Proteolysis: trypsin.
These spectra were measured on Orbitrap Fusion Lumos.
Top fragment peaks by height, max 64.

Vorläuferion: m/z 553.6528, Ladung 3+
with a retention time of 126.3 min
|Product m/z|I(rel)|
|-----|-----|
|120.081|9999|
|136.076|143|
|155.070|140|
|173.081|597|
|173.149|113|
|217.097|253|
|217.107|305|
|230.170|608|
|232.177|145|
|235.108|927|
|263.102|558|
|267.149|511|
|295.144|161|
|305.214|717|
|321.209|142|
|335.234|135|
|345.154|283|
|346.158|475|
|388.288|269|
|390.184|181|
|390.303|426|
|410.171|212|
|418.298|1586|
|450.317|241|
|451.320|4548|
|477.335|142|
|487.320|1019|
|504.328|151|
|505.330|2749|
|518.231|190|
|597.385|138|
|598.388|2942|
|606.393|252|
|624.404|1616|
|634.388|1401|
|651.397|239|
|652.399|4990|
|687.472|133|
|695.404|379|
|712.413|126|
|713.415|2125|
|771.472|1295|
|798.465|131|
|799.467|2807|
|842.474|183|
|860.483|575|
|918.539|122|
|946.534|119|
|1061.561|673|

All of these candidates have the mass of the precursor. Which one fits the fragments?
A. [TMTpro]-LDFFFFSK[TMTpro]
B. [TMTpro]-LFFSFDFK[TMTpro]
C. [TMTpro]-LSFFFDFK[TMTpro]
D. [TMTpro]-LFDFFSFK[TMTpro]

Choice C ([TMTpro]-LSFFFDFK[TMTpro]). Matched b and y fragment ions: 2 for A, 8 for B, 10 for C and 4 for D.

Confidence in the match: 0.99
Fragment annotation:
120.081	imm. F
217.097	SF-H2O internal
235.108	SF internal
263.102	FD internal
267.149	FF-CO internal
295.144	FF internal
305.214	cleaved tag
390.303	a1
410.171	FFD internal
418.298	b1
451.320	y1
477.335	a2
487.320	b2-H2O
505.330	b2
598.388	y2
624.404	a3
634.388	b3-H2O
652.399	b3
695.404	y3-H2O
713.415	y3
771.472	a4
799.467	b4
842.474	y4-H2O
860.483	y4
918.539	a5
946.534	b5
1061.561	b6